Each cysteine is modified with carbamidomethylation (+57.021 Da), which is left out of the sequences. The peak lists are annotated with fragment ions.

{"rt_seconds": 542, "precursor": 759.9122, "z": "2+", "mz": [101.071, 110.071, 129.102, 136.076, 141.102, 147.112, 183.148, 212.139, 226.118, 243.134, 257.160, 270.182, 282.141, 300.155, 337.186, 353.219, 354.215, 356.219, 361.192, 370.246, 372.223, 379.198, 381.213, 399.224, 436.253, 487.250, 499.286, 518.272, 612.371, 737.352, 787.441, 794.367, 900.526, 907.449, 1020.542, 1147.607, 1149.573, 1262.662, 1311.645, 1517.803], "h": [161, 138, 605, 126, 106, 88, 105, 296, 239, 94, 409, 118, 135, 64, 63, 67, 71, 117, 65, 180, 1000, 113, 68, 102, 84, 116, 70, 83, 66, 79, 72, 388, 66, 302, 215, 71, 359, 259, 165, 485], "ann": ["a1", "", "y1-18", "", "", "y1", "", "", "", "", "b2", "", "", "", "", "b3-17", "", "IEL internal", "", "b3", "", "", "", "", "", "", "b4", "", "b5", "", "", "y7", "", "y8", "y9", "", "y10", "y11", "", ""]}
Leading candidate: QKIELLMSVNSEK, probability 0.99
Theoretical neutral mass: 1517.8123 Da; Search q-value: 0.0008; Precursor neutral mass: 1517.810 Da; Order not shown by the fragments: Q1-K2, M7-E12

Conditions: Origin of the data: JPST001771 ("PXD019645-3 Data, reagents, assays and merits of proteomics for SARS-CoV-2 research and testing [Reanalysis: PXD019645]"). Sample details: material: cells. The protease used was trypsin. Measured on Orbitrap Fusion Lumos.